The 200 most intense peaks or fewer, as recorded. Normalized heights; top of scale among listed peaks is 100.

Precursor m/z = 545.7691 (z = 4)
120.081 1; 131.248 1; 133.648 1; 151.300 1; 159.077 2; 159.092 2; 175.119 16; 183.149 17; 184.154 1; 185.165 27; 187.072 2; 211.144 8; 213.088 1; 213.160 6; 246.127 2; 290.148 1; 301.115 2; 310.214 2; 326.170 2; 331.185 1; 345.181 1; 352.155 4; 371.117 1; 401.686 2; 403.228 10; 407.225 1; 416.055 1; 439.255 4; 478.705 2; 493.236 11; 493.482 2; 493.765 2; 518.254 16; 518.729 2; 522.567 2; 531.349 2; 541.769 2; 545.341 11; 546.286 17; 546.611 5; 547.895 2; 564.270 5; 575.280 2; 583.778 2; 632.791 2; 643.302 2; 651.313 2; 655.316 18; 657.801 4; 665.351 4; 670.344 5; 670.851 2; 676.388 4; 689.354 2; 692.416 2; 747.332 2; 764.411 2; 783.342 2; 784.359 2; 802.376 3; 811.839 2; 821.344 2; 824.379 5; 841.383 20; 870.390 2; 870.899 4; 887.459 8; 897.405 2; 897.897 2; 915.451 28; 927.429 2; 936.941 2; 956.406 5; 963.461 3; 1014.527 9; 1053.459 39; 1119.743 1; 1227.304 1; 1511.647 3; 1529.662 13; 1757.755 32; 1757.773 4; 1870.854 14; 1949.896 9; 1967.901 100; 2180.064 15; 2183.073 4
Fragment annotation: 159.077 -> int GE-CO | 175.119 -> y1 | 183.149 -> int PI-CO | 184.154 -> int PI-CO iso1 | 185.165 -> a2 | 187.072 -> int GE | 211.144 -> int PI | 213.088 -> int PD | 213.160 -> b2 | 290.148 -> y2 | 310.214 -> b3 | 326.170 -> int PEV | 403.228 -> y3 | 439.255 -> int PEVL | 478.705 -> y8++ | 518.254 -> y4 | 583.778 -> y10++ | 655.316 -> y5 | 689.354 -> b6 | 784.359 -> y6 | 821.344 -> y14-NH3++ | 841.383 -> y7 | 870.390 -> y15-H2O++ | 870.899 -> y15-H2O++ iso1 | 887.459 -> a8 | 915.451 -> b8 | 956.406 -> y8 | 1014.527 -> b9 | 1053.459 -> y9 | 1757.773 -> y15 | 1870.854 -> y16 | 1949.896 -> y17-H2O | 1967.901 -> y17 | 2180.064 -> precursor
Proposed peptides:
1. IVPIVEPEVLPDGEHDLDR plus a calcium ion in place of two protons (+37.947 Da), site not determined, 90%

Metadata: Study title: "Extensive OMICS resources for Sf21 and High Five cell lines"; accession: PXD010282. The study covers Spodoptera frugiperda and Trichoplusia ni. Conditions of this sample: strain: High Five; material: cells; extract: tryptic peptides, high pH reversed-phase prefractionated; method: MaxQuant Andromeda peak list, HCD FTMS. enzyme=trypsin. Charge deconvolution was applied to those fragments whose charge was readable.